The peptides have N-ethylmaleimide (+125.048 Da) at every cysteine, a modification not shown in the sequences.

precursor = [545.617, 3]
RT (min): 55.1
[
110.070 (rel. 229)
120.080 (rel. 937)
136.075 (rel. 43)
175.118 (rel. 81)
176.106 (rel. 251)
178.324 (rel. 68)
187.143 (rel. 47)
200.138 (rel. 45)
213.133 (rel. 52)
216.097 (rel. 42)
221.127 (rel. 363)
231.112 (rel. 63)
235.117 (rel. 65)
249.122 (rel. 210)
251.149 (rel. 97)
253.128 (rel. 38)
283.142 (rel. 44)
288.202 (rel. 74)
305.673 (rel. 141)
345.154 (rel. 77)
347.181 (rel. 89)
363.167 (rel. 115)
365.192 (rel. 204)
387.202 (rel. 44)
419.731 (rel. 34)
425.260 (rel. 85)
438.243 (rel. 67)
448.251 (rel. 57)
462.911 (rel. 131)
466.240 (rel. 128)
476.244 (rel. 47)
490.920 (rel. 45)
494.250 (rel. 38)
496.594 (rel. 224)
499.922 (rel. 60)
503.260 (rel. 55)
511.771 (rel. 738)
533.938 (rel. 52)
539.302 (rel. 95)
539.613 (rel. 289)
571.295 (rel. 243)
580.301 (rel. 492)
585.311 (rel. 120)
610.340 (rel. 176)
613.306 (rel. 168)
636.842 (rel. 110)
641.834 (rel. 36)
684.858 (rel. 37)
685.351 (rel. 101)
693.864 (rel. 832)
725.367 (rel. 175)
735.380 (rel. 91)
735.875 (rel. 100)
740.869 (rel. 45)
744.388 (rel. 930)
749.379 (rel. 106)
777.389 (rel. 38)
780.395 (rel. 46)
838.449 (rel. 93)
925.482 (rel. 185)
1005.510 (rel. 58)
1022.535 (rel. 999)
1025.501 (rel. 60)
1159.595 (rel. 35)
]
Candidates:
1. FTNLHPSLDANHLR (prob. 0.99)
PTMs: none
Theoretical neutral mass: 1633.8325 Da
Share of listed intensity explained: 89%
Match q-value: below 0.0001
Peptide ends: one end was not made by the enzyme
Assigned peaks: 110.070 imm(H), 120.080 imm(F), 175.118 y1, 213.133 y3^2, 216.097 int TN, 221.127 a2, 231.112 b2-18, 235.117 int HP, 249.122 b2, 251.149 int LH, 288.202 y2, 305.673 y5^2, 345.154 b3-18, 363.167 b3, 365.192 int NLH, 419.731 y7^2, 425.260 y3, 448.251 a4, 462.911 y12^3, 466.240 int TNLH, 476.244 b4, 496.594 y13^3, 503.260 y9-17^2, 511.771 y9^2, 539.302 y4, 539.613 prec-18^3, 571.295 y10-18^2, 580.301 y10^2, 585.311 a5, 610.340 y5, 613.306 b5, 636.842 y11^2, 684.858 y12-18^2, 685.351 y12-17^2, 693.864 y12^2, 725.367 y6, 735.380 y13-18^2, 735.875 y13-17^2, 744.388 y13^2, 838.449 y7, 925.482 y8, 1005.510 y9-17, 1022.535 y9, 1025.501 b9, 1159.595 y10

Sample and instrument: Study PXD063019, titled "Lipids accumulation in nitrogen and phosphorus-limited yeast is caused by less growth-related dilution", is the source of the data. The study covers Yarrowia lipolytica and Rhodotorula toruloides. Conditions of this sample: strain: IFO0880; material: cells; method: label-free data-dependent acquisition, Orbitrap Fusion Lumos. The protease used was trypsin. Fragmentation by HCD.